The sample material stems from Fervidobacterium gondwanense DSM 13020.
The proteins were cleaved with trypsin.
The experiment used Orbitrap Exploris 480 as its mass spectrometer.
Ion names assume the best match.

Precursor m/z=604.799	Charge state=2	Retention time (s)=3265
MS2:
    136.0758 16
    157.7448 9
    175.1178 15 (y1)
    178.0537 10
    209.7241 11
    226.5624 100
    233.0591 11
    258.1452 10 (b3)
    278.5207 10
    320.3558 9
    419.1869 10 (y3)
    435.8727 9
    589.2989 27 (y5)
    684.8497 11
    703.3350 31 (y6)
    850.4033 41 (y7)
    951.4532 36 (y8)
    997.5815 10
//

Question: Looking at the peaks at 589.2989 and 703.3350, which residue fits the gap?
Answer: The residue matching the gap of 114.0361 is asparagine (N), residue mass 114.0429.

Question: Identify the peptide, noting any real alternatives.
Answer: SGLTFNGIEDR
Certainty: 0.99

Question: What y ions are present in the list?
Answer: y1, y3, y5, y6, y7 and y8.